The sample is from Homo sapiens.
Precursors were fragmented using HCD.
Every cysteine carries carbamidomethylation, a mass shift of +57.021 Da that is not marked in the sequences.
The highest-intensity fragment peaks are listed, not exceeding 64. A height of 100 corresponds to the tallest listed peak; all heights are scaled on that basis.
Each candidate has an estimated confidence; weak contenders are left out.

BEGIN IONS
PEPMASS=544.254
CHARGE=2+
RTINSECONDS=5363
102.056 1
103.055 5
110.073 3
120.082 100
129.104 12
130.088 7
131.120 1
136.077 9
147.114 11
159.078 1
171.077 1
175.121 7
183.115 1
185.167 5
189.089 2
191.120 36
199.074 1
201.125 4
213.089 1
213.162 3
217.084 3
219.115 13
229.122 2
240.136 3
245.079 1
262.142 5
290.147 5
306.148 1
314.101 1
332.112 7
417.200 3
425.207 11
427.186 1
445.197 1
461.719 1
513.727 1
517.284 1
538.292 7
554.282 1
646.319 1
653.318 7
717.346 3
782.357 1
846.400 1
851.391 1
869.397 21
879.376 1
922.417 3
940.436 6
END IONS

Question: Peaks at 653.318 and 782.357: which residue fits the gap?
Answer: The gap equals 129.039 and corresponds to glutamate (E), which has a residue mass of 129.043.

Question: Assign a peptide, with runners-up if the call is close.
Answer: FASEDIYDK, 0.99

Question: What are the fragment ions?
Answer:
102.056 imm E
120.082 imm F
129.104 y1-H2O
130.088 y1-NH3
136.077 imm Y
147.114 y1
159.078 int. AS
189.089 int. SE-CO
191.120 a2
199.074 int. SE-H2O
201.125 int. DI-CO
217.084 int. SE
219.115 b2
229.122 int. DI
245.079 int. ED
262.142 y2
306.148 b3
314.101 int. SED-H2O
332.112 int. SED
425.207 y3
445.197 int. SEDI
461.719 y8-H2O++
538.292 y4
653.318 y5
782.357 y6
851.391 y7-H2O
869.397 y7
922.417 y8-H2O
940.436 y8

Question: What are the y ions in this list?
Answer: y1, y2, y3, y4, y5, y6, y7 and y8.

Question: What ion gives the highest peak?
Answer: The m/z 120.082 peak is imm F, meaning the immonium ion of phenylalanine.

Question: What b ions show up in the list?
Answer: b2 and b3.